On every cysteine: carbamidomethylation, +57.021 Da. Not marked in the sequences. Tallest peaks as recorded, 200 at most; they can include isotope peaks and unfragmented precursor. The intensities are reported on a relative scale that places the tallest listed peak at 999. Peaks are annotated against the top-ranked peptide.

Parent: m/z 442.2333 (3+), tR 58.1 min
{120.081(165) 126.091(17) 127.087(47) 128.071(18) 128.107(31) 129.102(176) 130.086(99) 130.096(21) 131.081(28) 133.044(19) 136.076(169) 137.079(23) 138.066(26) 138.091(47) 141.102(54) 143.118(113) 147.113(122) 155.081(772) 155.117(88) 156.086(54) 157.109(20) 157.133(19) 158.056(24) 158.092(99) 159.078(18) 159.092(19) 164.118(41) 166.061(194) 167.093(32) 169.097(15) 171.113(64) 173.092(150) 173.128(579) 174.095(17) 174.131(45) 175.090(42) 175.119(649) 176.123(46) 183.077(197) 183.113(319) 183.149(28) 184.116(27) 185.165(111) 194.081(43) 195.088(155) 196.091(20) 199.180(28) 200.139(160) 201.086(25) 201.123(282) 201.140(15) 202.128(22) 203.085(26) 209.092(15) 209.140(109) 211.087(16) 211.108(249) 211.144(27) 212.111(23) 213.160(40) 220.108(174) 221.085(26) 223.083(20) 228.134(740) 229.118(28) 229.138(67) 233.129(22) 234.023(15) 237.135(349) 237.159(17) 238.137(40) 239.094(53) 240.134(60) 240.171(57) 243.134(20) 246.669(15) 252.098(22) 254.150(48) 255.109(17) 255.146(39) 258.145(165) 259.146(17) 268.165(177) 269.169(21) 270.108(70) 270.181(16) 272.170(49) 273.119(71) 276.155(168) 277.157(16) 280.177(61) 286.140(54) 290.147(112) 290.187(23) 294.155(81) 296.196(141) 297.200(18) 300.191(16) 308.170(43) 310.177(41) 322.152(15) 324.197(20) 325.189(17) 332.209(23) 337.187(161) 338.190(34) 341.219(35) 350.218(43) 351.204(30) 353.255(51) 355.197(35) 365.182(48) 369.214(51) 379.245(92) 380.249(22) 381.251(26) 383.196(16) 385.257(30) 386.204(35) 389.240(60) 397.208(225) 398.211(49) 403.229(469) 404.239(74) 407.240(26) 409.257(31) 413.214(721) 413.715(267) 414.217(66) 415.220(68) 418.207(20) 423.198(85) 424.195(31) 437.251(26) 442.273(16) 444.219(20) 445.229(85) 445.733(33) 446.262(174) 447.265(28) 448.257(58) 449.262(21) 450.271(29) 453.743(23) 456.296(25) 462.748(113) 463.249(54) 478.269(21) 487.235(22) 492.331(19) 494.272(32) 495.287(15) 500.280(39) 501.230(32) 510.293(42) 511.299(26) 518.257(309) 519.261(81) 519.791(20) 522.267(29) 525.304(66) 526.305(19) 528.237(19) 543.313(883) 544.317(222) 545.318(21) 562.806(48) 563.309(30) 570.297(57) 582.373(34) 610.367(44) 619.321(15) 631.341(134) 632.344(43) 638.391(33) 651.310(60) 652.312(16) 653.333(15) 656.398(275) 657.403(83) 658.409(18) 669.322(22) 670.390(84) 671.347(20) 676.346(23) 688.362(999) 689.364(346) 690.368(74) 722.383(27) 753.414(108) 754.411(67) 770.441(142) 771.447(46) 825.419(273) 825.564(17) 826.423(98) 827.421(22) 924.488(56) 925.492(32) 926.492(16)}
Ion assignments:
mz,ion
157.109,y1-H2O
158.092,y1-NH3
173.092,a2
174.095,a2 iso1
175.119,y1
176.123,y1 iso1
183.077,b2-H2O
201.086,b2
270.108,b3-H2O
273.119,y2-NH3
286.140,int(GID)
290.147,y2
294.155,int(VHG)
300.191,int(SLV)
308.170,int(HGI)
350.218,int(LVH)
383.196,b4-H2O
386.204,y3-NH3
403.229,y3
407.240,int(LVHG)
413.214,y7++
413.715,y7++ iso1
414.217,y7++ iso2
423.198,int(HGID)
437.251,int(SLVH)
453.743,y8-H2O++
462.748,y8++
463.249,y8++ iso1
501.230,y4-NH3
518.257,y4
519.261,y4 iso1
562.806,y10++
563.309,y10++ iso1
619.321,b6-H2O
631.341,y5
632.344,y5 iso1
676.346,b7-H2O
688.362,y6
689.364,y6 iso1
690.368,y6 iso2
825.419,y7
826.423,y7 iso1
827.421,y7 iso2
924.488,y8
925.492,y8 iso1
926.492,y8 iso2
Sequence: EASLVHGIDLDR
Confidence in the match: 0.99
Theoretical neutral mass: 1323.6783 Da
Share of listed intensity explained: 34%
Cleavages seen: 9 of 11
Order not fixed by the main ion series: E1-A2, S3-L4
Looks chimeric with: LNLPGIEK/2 at m/z 442.27, with y1 147.113, b2 228.134, y2 276.155, b3 341.219, y3 389.240, y4 446.262, y5 543.313, y6 656.398, y7 770.441

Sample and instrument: Sample conditions: organism: Clostridium kluyveri-dominated enrichment culture; material: cell pellet; medium: mineral medium. Cleavage enzyme: trypsin. Fragmentation was carried out by HCD, with Q Exactive as the instrument.